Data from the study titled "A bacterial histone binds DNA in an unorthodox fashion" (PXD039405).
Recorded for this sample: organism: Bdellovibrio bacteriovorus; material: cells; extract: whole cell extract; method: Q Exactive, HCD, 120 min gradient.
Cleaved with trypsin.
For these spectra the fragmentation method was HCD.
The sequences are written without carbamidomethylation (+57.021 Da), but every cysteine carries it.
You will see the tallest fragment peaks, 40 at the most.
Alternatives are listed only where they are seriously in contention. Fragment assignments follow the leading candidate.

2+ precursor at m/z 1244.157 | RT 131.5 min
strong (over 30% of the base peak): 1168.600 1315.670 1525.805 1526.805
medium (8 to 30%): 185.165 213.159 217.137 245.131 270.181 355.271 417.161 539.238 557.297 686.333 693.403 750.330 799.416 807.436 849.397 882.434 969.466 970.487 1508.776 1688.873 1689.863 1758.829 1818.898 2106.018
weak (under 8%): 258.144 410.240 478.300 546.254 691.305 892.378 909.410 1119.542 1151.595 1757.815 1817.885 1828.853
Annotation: 478.30 (y4), 693.40 (y6 +SQ), 807.44 (y7 +N), 970.49 (y8 +Y), 1168.60 (y10 +PT), 1315.67 (y11 +F), 1525.81 (y13 +PI), 1688.87 (y14 +Y), 1817.89 (y15 +E), 213.16 (b2 +IV), 270.18 (b3 +G), 799.42 (b8), 1508.78 (y13-NH3), 185.17 (a2), 258.14 (int GIS), 417.16 (int SAEE), 691.31 (int PTYNSQ), 1526.81 (y13 isotope), 1689.86 (y14 isotope), 1818.90 (y15 isotope)
Potential peptides: {"IVGISAEEYPIFPTYNSQAFIK": 0.90}
PTMs: none | Molecular formula: C118H175N25O34 | Intensity explained: 73% | Protein match: Beta sliding clamp (B9G79_00140, A0A1Z3N3P9) | Position in protein: 107-128 | Species: Bdellovibrio bacteriovorus | Measured neutral mass: 2486.299 Da | Stretches of unproven order: I1-V2, I4-E7, P10-I11, P13-T14, S17-Q18, A19-K22